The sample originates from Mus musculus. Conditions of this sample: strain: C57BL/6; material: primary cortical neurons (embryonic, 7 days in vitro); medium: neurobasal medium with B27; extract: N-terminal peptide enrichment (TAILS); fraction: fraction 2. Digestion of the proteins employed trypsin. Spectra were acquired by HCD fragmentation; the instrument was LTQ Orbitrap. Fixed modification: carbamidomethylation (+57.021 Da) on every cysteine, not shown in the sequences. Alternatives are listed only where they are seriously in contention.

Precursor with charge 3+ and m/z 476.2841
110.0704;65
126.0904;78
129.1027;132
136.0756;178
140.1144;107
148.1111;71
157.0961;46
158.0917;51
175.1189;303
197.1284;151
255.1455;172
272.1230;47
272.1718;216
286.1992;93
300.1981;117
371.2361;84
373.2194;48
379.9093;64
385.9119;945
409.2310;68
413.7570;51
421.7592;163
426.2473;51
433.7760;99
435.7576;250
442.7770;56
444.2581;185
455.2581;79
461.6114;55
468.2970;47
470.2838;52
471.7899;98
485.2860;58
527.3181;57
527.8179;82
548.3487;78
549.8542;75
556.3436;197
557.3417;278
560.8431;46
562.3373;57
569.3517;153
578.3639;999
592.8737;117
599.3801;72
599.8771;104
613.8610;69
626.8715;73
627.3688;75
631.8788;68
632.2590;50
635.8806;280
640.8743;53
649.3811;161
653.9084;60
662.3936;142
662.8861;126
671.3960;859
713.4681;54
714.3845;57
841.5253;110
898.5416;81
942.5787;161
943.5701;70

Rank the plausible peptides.
(me2)-GADGK(me2)TGAK(me2)IATPR (fairly confident)

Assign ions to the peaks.
129.10 a2+; 157.10 b2+; 158.09 y1-NH3+; 175.12 y1+; 255.15 y2-NH3+; 272.12 b3+; 272.17 y2+; 373.22 y3+; 385.91 y11+++; 426.25 y4-H2O+; 435.76 b9++; 444.26 y4+; 470.28 parent-H2O+++; 471.79 y9++; 527.82 b11++; 549.85 y10++; 557.34 y5+; 569.35 y11-H2O++; 578.36 y11++; 626.87 b13++; 627.37 y12-NH3++; 635.88 y12++; 662.39 y13-H2O++; 662.89 y13-NH3++; 671.40 y13++; 713.47 y6+; 714.38 b8+; 841.53 y8+; 942.58 y9+